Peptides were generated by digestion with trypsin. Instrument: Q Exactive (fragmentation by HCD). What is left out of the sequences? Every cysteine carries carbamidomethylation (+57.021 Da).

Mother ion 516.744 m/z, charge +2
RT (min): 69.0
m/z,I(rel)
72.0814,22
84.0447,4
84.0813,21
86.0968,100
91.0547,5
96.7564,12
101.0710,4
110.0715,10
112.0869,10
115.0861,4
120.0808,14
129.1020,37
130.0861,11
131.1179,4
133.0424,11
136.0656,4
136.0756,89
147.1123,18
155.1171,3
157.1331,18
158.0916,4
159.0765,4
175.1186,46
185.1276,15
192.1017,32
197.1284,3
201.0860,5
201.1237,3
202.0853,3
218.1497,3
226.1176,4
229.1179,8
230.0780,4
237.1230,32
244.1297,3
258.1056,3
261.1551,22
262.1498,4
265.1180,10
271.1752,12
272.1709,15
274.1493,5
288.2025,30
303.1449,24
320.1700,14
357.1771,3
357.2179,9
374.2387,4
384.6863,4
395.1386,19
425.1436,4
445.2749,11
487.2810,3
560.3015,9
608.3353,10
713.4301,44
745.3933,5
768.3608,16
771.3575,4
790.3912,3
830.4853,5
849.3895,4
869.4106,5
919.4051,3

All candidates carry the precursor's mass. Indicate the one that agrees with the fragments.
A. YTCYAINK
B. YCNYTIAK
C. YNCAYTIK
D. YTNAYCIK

Choose A, YTCYAINK. Ion types: b and y; matched: 10 for A, 3 for B, 2 for C and 5 for D.

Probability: 99%
Matched peaks:
147.1123: y1
261.1551: y2
374.2387: y3
445.2749: y4
608.3353: y5
768.3608: y6
384.6863: y6^2+
869.4106: y7
265.1180: b2
425.1436: b3
129.1020: y1-H2O
130.0861: y1-NH3
244.1297: y2-NH3
357.2179: y3-NH3
237.1230: a2
395.1386: int CYA
84.0813: K-NH3 immonium
86.0968: L/I immonium
133.0424: C(cam) immonium
136.0756: Y immonium